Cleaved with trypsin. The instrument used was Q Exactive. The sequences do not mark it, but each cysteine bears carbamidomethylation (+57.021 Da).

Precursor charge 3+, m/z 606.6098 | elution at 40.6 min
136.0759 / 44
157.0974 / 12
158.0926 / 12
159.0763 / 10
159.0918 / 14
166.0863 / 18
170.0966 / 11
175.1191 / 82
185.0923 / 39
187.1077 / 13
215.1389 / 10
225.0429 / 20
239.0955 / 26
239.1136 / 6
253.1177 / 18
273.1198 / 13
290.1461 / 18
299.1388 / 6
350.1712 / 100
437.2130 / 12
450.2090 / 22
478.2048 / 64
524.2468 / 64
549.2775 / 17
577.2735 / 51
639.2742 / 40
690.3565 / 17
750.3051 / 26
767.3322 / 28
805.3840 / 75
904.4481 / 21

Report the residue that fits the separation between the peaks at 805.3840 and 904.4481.
It works out to 99.0641, which fits valine (V) (residue mass 99.0684).

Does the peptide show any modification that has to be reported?
Yes. The peptide carries the following: cyclisation to pyroglutamate on the N-terminus and oxidation on M9.

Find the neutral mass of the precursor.
Subtract 1.00728 from the m/z and multiply the result by 3: 1816.808 Da.

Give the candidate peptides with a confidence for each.
1. [Gln->pyro-Glu]-QQTHVLDVM[Oxidation]QDSFDR - 99%

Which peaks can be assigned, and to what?
ion	m/z
y1	175.12
b7	805.38
y4	524.25
b4	478.20
b5	577.27
y5	639.27
y6	767.33
y6-NH3	750.31
a4	450.21
b8	904.45
y2	290.15
a5	549.28
b6	690.36
y2-NH3	273.12
y3	437.21
y1-NH3	158.09
int. TH	239.11

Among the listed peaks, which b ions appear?
b4, b5, b6, b7 and b8.

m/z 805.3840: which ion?
For m/z 805.3840, the assignment is b7: the first 7 residues (QQTHVLD), charge 1+.

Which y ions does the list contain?
y1, y2, y3, y4, y5 and y6.